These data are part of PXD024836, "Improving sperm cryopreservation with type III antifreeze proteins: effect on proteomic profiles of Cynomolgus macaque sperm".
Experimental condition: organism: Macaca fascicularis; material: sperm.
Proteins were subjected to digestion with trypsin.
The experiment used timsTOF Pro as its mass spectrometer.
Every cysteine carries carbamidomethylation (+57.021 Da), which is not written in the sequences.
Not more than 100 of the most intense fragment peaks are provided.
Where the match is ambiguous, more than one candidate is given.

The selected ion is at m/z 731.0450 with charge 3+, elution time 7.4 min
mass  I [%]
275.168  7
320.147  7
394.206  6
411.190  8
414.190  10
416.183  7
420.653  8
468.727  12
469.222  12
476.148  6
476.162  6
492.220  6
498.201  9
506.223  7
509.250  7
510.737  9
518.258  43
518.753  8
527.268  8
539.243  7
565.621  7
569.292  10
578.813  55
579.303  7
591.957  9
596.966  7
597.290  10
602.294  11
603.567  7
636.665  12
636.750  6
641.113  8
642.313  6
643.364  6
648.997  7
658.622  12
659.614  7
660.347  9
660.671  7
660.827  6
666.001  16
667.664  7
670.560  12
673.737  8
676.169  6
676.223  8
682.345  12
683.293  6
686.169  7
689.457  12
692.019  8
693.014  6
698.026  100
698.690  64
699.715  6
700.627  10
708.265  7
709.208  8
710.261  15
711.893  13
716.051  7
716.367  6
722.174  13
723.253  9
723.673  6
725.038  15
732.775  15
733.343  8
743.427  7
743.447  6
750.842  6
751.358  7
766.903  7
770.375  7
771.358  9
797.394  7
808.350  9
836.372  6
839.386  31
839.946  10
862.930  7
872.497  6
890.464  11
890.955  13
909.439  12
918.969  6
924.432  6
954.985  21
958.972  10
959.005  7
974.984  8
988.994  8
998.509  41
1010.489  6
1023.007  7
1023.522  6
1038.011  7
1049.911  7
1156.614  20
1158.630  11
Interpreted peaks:
275.168	y2
743.447	y6
1156.614	y10
578.813	y10++
839.946	y14++
890.464	y15++
636.665	y16+++
698.026	y18+++
770.375	b7
518.258	b9++
660.827	b12++
959.005	b17++
1023.007	b18++
766.903	y13-H2O++
988.994	y17-H2O++
1038.011	y18-NH3++
394.206	b4-H2O
509.250	b9-H2O++
725.038	prec-H2O+++
Candidate: VPSQTQEHKPSTQNLQLQK
Confidence: strong
Other possibilities: none
Monoisotopic mass: 2190.1393 Da | Bonds covered: 10 of 18 | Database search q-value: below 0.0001 | Observed mass: 2190.113 Da